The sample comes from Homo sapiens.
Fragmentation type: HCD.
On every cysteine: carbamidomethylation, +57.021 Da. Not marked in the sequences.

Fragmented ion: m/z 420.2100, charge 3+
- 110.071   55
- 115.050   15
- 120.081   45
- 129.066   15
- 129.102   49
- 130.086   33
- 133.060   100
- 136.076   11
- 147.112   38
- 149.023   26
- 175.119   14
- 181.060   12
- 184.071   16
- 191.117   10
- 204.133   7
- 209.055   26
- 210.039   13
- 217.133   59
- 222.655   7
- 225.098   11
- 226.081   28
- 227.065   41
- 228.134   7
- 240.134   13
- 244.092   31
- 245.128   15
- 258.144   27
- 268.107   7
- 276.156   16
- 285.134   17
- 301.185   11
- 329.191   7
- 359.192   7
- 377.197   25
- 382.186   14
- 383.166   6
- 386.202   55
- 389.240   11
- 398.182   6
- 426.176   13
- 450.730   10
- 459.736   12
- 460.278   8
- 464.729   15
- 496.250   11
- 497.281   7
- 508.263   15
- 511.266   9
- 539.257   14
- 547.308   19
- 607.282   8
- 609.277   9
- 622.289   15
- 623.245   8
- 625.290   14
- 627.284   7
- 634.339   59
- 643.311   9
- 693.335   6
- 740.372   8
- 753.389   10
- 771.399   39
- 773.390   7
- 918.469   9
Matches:
1. DQPFHSSALEK, 0.90
Modifications: none
Theoretical neutral mass: 1257.5990 Da
Error: +7.3 ppm
Share of listed intensity explained: 62%
Protein: CST complex subunit STN1 (STN1, Q9H668)
Position in protein: 179-189
Order not fixed by the main ion series: D1-Q2
Fragment annotation:
110.071  Imm-H
120.081  Imm-F
129.102  y(1)-18
130.086  y(1)-17
147.112  y(1)
217.133  int PF-28
225.098  int HS
226.081  b(2)-18
227.065  b(2)-17
244.092  b(2)
245.128  int PF
258.144  y(2)-18
276.156  y(2)
285.134  int FH
359.192  int SSAL
377.197  y(7)-18(2+)
382.186  int PFH
383.166  int HSSA
386.202  y(7)(2+)
389.240  y(3)
450.730  y(8)-18(2+)
459.736  y(8)(2+)
460.278  y(4)
508.263  y(9)(2+)
547.308  y(5)
627.284  int PFHSSA
634.339  y(6)
753.389  y(7)-18
771.399  y(7)
918.469  y(8)